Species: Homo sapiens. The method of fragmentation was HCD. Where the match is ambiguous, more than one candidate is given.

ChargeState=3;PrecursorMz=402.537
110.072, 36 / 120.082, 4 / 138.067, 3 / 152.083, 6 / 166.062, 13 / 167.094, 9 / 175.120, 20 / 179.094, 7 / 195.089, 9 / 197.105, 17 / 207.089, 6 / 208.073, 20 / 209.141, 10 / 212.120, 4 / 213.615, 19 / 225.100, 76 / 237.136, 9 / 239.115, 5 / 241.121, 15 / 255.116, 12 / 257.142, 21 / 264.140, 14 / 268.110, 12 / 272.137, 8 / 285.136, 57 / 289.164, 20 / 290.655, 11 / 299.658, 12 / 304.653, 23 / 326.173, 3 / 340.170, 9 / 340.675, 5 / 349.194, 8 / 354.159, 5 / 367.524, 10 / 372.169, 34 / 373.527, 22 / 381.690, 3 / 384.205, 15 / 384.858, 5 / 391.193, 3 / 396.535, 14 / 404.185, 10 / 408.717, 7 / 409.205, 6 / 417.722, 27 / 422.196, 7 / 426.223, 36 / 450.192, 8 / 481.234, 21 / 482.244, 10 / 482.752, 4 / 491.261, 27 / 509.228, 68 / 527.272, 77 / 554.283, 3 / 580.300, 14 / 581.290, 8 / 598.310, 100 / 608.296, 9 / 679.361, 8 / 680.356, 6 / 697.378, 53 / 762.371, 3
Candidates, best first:
#1 SHFHVATHNR - 99%
Molecular formula: C52H76N20O14
Share of listed intensity explained: 86%
Source protein: Protocadherin beta-5 (PCDHB5, Q9Y5E4)
Taxon: Homo sapiens
Observed mass: 1204.589 Da
Order not fixed by the main ion series: none
Assigned peaks:
110.072, 36 <immonium H> / 120.082, 4 <immonium F> / 138.067, 3 <?> / 152.083, 6 <?> / 166.062, 13 <?> / 167.094, 9 <?> / 175.120, 20 <y1> / 179.094, 7 <?> / 195.089, 9 <?> / 197.105, 17 <a2> / 207.089, 6 <b2-18> / 208.073, 20 <?> / 209.141, 10 <int(HV-28)> / 212.120, 4 <?> / 213.615, 19 <y3^2> / 225.100, 76 <b2> / 237.136, 9 <int(HV)> / 239.115, 5 <int(TH)> / 241.121, 15 <?> / 255.116, 12 <b4^2> / 257.142, 21 <int(HF-28)> / 264.140, 14 <y4^2> / 268.110, 12 <?> / 272.137, 8 <y2-17> / 285.136, 57 <int(HF)> / 289.164, 20 <y2> / 290.655, 11 <y5-18^2> / 299.658, 12 <y5^2> / 304.653, 23 <b5^2> / 326.173, 3 <?> / 340.170, 9 <b6^2> / 340.675, 5 <y6-17^2> / 349.194, 8 <y6^2> / 354.159, 5 <b3-18> / 367.524, 10 <?> / 372.169, 34 <b3> / 373.527, 22 <y9^3> / 381.690, 3 <b7-18^2> / 384.205, 15 <int(FHV)> / 384.858, 5 <?> / 391.193, 3 <?> / 396.535, 14 <parent-18^3> / 404.185, 10 <?> / 408.717, 7 <y7-18^2> / 409.205, 6 <y7-17^2> / 417.722, 27 <y7^2> / 422.196, 7 <int(HFH)> / 426.223, 36 <y3> / 450.192, 8 <?> / 481.234, 21 <a4> / 482.244, 10 <?> / 482.752, 4 <?> / 491.261, 27 <y8^2> / 509.228, 68 <b4> / 527.272, 77 <y4> / 554.283, 3 <?> / 580.300, 14 <y5-18> / 581.290, 8 <?> / 598.310, 100 <y5> / 608.296, 9 <b5> / 679.361, 8 <y6-18> / 680.356, 6 <y6-17> / 697.378, 53 <y6> / 762.371, 3 <b7-18>